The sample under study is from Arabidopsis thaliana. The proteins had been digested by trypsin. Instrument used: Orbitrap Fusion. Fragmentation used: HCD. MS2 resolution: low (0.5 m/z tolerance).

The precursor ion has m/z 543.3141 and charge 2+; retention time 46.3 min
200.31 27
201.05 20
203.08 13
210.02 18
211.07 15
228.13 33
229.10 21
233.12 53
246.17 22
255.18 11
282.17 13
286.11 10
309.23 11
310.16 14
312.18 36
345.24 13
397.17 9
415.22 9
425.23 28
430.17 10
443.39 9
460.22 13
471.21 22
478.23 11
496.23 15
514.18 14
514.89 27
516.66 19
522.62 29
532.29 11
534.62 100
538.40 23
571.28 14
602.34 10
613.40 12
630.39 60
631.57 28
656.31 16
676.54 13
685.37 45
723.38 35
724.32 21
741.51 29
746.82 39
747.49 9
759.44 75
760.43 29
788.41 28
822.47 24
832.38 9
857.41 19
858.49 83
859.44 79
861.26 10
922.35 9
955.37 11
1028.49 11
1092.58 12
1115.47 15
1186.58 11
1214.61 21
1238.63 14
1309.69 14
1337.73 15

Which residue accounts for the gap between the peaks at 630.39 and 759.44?
Gap: 129.05 | Match: glutamate (E) | Residue mass: 129.04

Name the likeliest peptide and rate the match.
QVVEGLDVVK 0.99

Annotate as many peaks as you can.
228.13 -> b2 | 246.17 -> y2 | 309.23 -> b3-H2O | 310.16 -> b3-NH3 | 345.24 -> y3 | 460.22 -> y4 | 496.23 -> b5-NH3 | 534.62 -> p-H2O^2 | 613.40 -> y6-NH3 | 630.39 -> y6 | 631.57 -> y6 13C | 723.38 -> b7-H2O | 741.51 -> b7 or y7-H2O | 759.44 -> y7 | 760.43 -> y7 13C | 822.47 -> b8-H2O | 858.49 -> y8